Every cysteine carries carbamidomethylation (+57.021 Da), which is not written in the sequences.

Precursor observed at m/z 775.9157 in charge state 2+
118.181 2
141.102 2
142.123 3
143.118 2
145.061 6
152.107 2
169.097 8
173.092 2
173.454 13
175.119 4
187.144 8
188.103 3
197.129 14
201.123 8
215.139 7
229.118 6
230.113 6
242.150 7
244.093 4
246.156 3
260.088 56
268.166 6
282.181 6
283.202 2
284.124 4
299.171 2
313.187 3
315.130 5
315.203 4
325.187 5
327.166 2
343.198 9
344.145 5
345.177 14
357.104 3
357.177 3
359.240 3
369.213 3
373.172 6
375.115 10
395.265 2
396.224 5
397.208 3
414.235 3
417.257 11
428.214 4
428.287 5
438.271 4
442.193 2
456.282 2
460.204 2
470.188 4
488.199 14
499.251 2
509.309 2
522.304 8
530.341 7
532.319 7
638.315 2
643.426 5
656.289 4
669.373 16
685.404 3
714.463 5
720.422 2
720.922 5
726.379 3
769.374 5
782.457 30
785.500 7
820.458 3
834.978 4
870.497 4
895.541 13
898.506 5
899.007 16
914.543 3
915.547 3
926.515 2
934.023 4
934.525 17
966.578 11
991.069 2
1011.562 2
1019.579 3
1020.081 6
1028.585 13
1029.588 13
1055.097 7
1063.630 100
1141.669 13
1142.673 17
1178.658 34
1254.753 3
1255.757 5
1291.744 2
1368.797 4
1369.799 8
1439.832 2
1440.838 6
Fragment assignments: y(1)+ at 175.12, y(2)+ at 246.16, y(3)+ at 359.24, y(4)+ at 522.30, y(5)+ at 669.37, y(6)+ at 782.46, y(7)+ at 895.54, y(8)+ at 966.58, y(9)+ at 1063.63, y(9)++ at 532.32, y(10)+ at 1178.66, y(11)+ at 1291.74, b(2)+ at 145.06, b(3)+ at 260.09, b(4)+ at 373.17, b(5)+ at 488.20, b(7)+ at 656.29, b(8)+ at 769.37, b(5)-H2O+ at 470.19, a(4)+ at 345.18, a(5)+ at 460.20, PA-CO internal at 141.10, PA internal at 169.10, DI-CO internal at 201.12, DI internal at 229.12, PAI internal at 282.18, DPA internal at 284.12, DID internal at 344.15, PAIL internal at 395.27, IDPA internal at 397.21
Best match: SGDIDPAILFYLAR [almost certain]
Mods: none
Monoisotopic mass: 1549.8140 Da
Precursor error: +1.8 ppm
Backbone bonds with an ion: 12 of 13
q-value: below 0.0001
Protein: Acetate kinase (ackA, A0AA86ALM5)
Location: 244-257
Observed mass: 1549.817 Da
Stretches of unproven order: S1-G2
Likely also present: LTAGLAGADLANIINEAALLGGRK, charge 3, m/z 774.78; its peaks: b(2)+ at 215.14, b(4)+ at 343.20, y(4)+ at 417.26, b(5)+ at 456.28, y(5)+ at 530.34, y(6)+ at 643.43, y(7)+ at 714.46, y(8)+ at 785.50, y(9)+ at 914.54, y(10)+ at 1028.59, y(11)+ at 1141.67, y(12)+ at 1254.75, y(13)+ at 1368.80, y(14)+ at 1439.83

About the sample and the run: Species in the dataset: Sulfurospirillum multivorans and Sulfurospirillum cavolei NBRC 109482. Proteomics of Sulfurospirillum multivorans and Sulfurospirillum cavolei to study fermentative hydrogen production. Cells were grown on pyruvate alone (fermentation) or pyruvate with fumarate as electron acceptor (respiration), and their proteomes were compared to identify the hydrogenase and enzymes involved in fermentation. Conditions of this sample: material: cells; extract: crude extract, short SDS gel cleanup. Digestion protease: trypsin. Instrument: Orbitrap Fusion (fragmentation by HCD).